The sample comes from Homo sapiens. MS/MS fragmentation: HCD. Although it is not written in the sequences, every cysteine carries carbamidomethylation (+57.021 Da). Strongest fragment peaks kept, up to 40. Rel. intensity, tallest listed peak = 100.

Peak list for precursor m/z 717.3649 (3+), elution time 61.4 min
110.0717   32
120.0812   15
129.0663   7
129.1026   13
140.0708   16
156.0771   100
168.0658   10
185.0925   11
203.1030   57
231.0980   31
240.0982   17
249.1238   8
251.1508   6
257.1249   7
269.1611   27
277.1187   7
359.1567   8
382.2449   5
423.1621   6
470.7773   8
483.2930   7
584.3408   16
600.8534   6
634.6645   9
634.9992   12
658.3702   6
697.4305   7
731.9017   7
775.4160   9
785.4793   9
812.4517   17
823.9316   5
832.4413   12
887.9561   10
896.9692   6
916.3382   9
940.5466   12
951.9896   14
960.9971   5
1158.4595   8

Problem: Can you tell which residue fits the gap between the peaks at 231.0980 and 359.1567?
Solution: A residue mass of 128.0586, that of glutamine (Q), matches the observed gap of 128.0587.

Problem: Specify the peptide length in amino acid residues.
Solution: 18 residues long.

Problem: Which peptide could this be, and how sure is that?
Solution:
* TEQQNSFDFLKDITTLLH (prob. 99%)

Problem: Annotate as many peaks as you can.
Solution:
- 156.0771: y1
- 203.1030: a2
- 110.0717: imm H
- 231.0980: b2
- 269.1611: y2
- 812.4517: y7
- 584.3408: y5
- 120.0812: imm F
- 951.9896: y16-NH3(2+)
- 832.4413: y14(2+)
- 940.5466: y8
- 887.9561: y15-NH3(2+)
- 775.4160: y13(2+)
- 359.1567: b3
- 470.7773: y8(2+)
- 257.1249: internal QQ
- 483.2930: y4
- 697.4305: y6
- 731.9017: y12(2+)
- 251.1508: y2-H2O
- 600.8534: y10(2+)
- 658.3702: y11(2+)
- 823.9316: y14-NH3(2+)
- 382.2449: y3

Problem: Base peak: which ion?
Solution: At m/z 156.0771 the ion is y1, which denotes the last residue (H), charge 1+.

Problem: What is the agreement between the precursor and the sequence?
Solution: Compared with the calculated m/z (717.3637), the error amounts to +1.7 ppm.

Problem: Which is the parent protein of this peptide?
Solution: E3 ubiquitin-protein ligase TRIM69 (TRIM69, Q86WT6), residues 261 to 278.

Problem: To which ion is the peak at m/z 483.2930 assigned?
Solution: m/z 483.2930 is identified as y4, representing the last 4 residues (TLLH), charge 1+.